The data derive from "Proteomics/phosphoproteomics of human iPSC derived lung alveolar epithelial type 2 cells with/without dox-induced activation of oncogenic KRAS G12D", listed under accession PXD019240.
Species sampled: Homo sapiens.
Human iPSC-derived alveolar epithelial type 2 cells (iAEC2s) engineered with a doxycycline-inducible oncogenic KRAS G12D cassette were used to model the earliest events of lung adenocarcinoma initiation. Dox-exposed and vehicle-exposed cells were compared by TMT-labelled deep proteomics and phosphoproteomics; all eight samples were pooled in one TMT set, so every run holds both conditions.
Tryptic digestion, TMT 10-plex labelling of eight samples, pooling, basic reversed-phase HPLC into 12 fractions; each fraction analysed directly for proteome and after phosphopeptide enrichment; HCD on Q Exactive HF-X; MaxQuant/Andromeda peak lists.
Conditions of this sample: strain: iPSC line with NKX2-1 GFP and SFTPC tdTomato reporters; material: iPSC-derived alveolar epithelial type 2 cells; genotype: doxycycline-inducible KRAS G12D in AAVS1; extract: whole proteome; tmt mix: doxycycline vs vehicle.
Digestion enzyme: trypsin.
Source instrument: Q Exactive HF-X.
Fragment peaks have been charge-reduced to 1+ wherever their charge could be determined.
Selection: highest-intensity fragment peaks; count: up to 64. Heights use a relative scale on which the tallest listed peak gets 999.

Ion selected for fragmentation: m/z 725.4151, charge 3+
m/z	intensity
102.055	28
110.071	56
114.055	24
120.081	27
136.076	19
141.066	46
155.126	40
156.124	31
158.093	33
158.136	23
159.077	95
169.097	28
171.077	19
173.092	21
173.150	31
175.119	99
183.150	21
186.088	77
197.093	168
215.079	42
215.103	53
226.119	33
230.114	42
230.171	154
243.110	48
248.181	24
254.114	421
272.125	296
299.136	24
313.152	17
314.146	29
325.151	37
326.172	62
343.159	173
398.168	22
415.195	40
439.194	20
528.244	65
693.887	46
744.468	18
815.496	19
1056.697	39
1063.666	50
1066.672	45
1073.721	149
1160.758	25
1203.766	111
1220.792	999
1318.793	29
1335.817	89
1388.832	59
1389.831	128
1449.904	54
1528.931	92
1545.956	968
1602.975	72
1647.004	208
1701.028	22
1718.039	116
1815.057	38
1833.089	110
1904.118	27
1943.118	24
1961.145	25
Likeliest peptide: (ac)-ATGANATPLDFPSK(tmt)K(tmt)R
Match confidence: 99%
Close rivals: none found
Precursor error: -1.2 ppm | Matched intensity: 81% | Organism: Homo sapiens | Measured neutral mass: 2173.223 Da | Order taken from the database: P8-L9, P12-K15
Explained peaks: b1 114.06; imm(F) 120.08; TG-H2O internal 141.07; y1-NH3 158.09; TG internal 159.08; AT internal 173.09; y1 175.12; AN internal 186.09; b2-H2O 197.09; b2 215.10; TGA internal 230.11; intact tag 230.17; GAN internal 243.11; b3-H2O 254.11; b3 272.13; GANA internal 314.15; b4-H2O 325.15; PLD internal 326.17; b4 343.16; b5-H2O 439.19; b6 528.24; y10-NH3++ 815.50; y5-NH3 1056.70; y5 1073.72; y6-NH3 1203.77; y6 1220.79; y7-NH3 1318.79; y7 1335.82; y9-NH3 1528.93; y9 1545.96; y10 1647.00; y11-NH3 1701.03; y11 1718.04; y12-NH3 1815.06; y14-NH3 1943.12